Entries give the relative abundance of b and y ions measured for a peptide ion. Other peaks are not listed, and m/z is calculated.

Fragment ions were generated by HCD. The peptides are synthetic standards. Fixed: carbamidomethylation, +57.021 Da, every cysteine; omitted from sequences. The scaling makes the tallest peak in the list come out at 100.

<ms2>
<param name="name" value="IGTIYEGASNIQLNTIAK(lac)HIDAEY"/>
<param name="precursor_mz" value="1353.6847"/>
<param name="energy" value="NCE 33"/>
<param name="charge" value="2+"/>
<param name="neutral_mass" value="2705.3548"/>
<masses>171.113 272.160 385.245 548.308 747.331 947.447 1006.484 1018.484 1119.568 1131.568 1232.616 1346.659 1459.743 1587.801 1700.885</masses>
<heights>13 89 18 13 100 43 22 62 24 16 29 31 33 29 18</heights>
<ion>"b2" "b3" "b4" "b5" "y6" "y7" "b10" "y8" "b11" "y9" "y10" "y11" "y12" "y13" "y14"</ion>
</ms2>

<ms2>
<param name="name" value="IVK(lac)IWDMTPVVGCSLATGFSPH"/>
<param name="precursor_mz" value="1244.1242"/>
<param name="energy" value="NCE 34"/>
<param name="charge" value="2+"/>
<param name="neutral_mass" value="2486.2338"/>
<masses>156.077 213.160 253.130 340.162 413.276 526.360 544.251 645.299 716.336 827.466 829.420</masses>
<heights>18 10 33 11 100 6 13 18 21 7 8</heights>
<ion>"y1" "b2" "y2" "y3" "b3" "b4" "y5" "y6" "y7" "b6" "y8"</ion>
</ms2>

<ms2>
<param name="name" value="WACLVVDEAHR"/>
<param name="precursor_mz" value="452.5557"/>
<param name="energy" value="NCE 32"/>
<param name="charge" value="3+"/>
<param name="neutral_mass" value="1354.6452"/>
<masses>156.593 175.119 192.111 256.632 258.124 312.178 314.146 363.680 383.215 418.154 469.756 512.258 531.238 549.772 585.290 627.284 630.307 726.353 729.375 825.421 844.402 938.505</masses>
<heights>3 100 1 6 10 14 11 9 26 12 5 26 8 2 11 85 5 69 6 32 3 20</heights>
<ion>"y2^2" "y1" "y3^2" "y4^2" "b2" "y2" "y5^2" "y6^2" "y3" "b3" "y8^2" "y4" "b4" "y9^2" "y10^2" "y5" "b5" "y6" "b6" "y7" "b7" "y8"</ion>
</ms2>

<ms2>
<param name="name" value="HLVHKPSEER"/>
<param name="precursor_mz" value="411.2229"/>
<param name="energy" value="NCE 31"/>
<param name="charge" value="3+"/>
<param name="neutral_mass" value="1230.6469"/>
<masses>175.119 244.142 251.150 304.162 308.190 309.148 350.219 373.196 433.204 441.725 487.278 491.259 520.236 529.275 547.801 615.373 617.289 745.384 799.457</masses>
<heights>31 8 15 23 28 51 11 15 11 2 12 8 12 2 8 2 100 1 6</heights>
<ion>"y1" "b4^2" "b2" "y2" "b5^2" "y5^2" "b3" "y6^2" "y3" "y7^2" "b4" "y8^2" "y4" "b9^2" "y9^2" "b5" "y5" "y6" "b7"</ion>
</ms2>

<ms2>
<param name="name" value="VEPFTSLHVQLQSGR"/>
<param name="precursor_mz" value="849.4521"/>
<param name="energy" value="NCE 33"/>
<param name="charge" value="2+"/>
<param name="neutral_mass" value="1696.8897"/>
<masses>175.119 229.118 232.140 319.172 447.231 462.754 519.296 560.315 562.812 613.336 686.870 688.374 735.397 787.442 799.918 911.462 924.501 1010.531 1037.585 1124.617 1225.665 1372.733 1469.786</masses>
<heights>15 14 4 10 8 9 4 9 8 14 8 31 100 42 5 5 66 4 16 36 27 7 22</heights>
<ion>"y1" "b2" "y2" "y3" "y4" "y8^2" "y9^2" "y5" "y10^2" "y11^2" "y12^2" "y6" "y13^2" "y7" "y14^2" "b8" "y8" "b9" "y9" "y10" "y11" "y12" "y13"</ion>
</ms2>

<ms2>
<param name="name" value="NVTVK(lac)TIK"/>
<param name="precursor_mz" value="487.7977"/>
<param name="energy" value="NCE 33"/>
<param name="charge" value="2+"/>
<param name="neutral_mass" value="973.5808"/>
<masses>147.113 214.119 260.197 315.166 330.718 361.245 381.242 414.235 414.745 561.361 660.429 761.477 860.545</masses>
<heights>14 17 7 3 1 18 1 1 1 32 20 100 3</heights>
<ion>"y1" "b2" "y2" "b3" "y5^2" "y3" "y6^2" "b4" "b7^2" "y4" "y5" "y6" "y7"</ion>
</ms2>

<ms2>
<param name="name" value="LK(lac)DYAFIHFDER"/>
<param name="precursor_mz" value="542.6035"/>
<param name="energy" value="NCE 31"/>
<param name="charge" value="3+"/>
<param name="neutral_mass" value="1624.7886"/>
<masses>175.119 215.121 304.162 314.207 352.162 408.704 419.188 517.756 566.257 592.298 599.288 656.801 663.335 703.316 756.859 810.403 816.400 963.468 1034.505</masses>
<heights>100 5 40 11 17 4 6 8 20 7 7 14 2 33 4 6 18 14 3</heights>
<ion>"y1" "b3^2" "y2" "b2" "y5^2" "y6^2" "y3" "y8^2" "y4" "b4" "y9^2" "y10^2" "b5" "y5" "y11^2" "b6" "y6" "y7" "y8"</ion>
</ms2>

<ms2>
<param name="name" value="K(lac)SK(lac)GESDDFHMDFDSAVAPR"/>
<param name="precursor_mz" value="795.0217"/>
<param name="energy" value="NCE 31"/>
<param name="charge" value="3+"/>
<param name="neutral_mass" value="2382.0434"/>
<masses>172.108 175.119 257.161 272.172 288.155 343.209 381.187 442.277 488.271 513.314 545.293 600.346 623.288 638.278 674.336 696.822 715.373 754.335 761.312 761.368 811.849 855.365 862.442 876.395 919.886 948.397 971.394 977.469 991.421 1048.455 1091.971 1108.509 1138.490 1245.568 1275.549 1392.636 1507.663 1622.690</masses>
<heights>2 40 1 26 61 42 1 25 42 15 9 58 34 22 10 33 27 26 8 1 20 41 30 1 20 100 4 73 15 74 68 83 1 23 2 7 6 2</heights>
<ion>"y3^2" "y1" "y5^2" "y2" "b2" "y3" "b6^2" "y4" "b3" "y5" "b4" "y6" "y11^2" "b10^2" "b5" "y12^2" "y7" "y13^2" "b12^2" "b6" "y14^2" "y15^2" "y8" "b7" "y16^2" "y17^2" "b16^2" "y9" "b8" "y18^2" "y19^2" "y10" "b9" "y11" "b10" "y12" "y13" "y14"</ion>
</ms2>